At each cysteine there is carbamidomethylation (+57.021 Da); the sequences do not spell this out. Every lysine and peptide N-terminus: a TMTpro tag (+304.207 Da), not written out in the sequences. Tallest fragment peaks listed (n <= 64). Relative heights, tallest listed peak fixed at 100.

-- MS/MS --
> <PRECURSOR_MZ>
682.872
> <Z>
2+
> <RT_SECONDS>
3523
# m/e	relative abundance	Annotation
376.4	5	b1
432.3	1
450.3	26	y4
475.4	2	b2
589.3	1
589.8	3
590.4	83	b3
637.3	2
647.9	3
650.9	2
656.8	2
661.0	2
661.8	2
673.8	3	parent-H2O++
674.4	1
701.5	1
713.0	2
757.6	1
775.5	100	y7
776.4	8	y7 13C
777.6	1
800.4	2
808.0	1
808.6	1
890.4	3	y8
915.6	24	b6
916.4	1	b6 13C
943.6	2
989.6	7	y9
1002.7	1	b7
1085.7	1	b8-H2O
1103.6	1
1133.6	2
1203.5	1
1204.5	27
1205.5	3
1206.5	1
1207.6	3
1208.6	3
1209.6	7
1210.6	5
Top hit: AVDPLDSTSR
Match probability: 0.99
Close rivals: -
PTMs: only the fixed ones
Monoisotopic mass: 1363.7268 Da
Backbone bonds with an ion: 5 of 9
Protein: ATP synthase F(1) complex catalytic subunit beta, mitochondrial (Atp5f1b, P56480)
Termini: one end was not made by the enzyme
Order not shown by the fragments: P4-D6, T8-R10

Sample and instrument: The material is from Mus musculus. Conditions of this sample: material: retina; mixed conditions: nine mouse strains at 4, 12 and 18 months, both sexes, plus pooled carrier channel. Enzymatic digestion was performed using trypsin. Spectra from Orbitrap Eclipse, fragmentation method CID. Fragment m/z values are accurate only to about 0.5.